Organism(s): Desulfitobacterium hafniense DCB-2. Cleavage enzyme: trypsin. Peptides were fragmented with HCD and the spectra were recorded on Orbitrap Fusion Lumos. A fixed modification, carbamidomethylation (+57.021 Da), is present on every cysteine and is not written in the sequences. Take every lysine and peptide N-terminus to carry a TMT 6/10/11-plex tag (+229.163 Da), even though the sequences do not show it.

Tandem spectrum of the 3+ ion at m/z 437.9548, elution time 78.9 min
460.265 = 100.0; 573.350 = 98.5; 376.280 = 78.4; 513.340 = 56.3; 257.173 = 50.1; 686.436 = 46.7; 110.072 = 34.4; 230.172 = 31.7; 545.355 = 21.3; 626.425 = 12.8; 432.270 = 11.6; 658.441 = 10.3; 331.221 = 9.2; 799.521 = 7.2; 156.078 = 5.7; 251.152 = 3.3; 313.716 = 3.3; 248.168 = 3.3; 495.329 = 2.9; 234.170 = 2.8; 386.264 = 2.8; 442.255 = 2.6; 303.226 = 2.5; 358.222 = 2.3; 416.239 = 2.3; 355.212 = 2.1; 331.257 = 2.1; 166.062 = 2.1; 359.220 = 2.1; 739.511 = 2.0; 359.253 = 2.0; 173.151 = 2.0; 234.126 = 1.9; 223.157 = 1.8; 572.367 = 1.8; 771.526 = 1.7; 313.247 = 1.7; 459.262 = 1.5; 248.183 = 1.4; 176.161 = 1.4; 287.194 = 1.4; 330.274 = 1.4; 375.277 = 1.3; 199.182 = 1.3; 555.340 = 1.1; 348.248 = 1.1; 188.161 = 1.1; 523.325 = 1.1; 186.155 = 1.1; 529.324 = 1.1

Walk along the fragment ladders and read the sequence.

The precursor has m/z 437.9548 and charge 3+, which gives a neutral mass of 1310.843 Da.

y ions, from the C-terminus, starting at water plus a proton (19.018):
y1 376.280: +357.262 = K(+229.16)
y2 513.340: +137.060 = H
y3 626.425: +113.085 = L/I
y4 739.511: +113.086 = L/I
Beyond the last y ion, up to the whole peptide (MH+): 572.34 = a gap, not read here

b ladder, starting at 1.007 for a proton, read from the N-terminus:
b1 331.221: +330.214 = T with the terminal +229.16
b2 460.265: +129.044 = E
b3 573.350: +113.085 = L/I
b4 686.436: +113.086 = L/I
b5 799.521: +113.085 = L/I
End of the b ladder to MH+ - H2O: 494.32 = a gap, perhaps H + K(+229.16)

Matched to TELLLHK, 1310.833 Da calc. Telling L from I takes more than these masses.

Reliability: almost certain
Peak annotations: 460.27 [b2], 573.35 [b3], 376.28 [y1], 513.34 [y2], 257.17 [y2^2], 686.44 [b4], 110.07 [imm. H], 230.17 [whole tag], 545.36 [a3], 626.43 [y3], 432.27 [a2], 658.44 [a4], 331.22 [b1], 799.52 [b5], 251.15 [LH internal], 313.72 [y3^2], 495.33 [y2-H2O], 442.26 [b2-H2O], 303.23 [a1], 739.51 [y4], 359.25 [y1-NH3], 223.16 [LH-CO internal], 771.53 [a5], 555.34 [b3-H2O]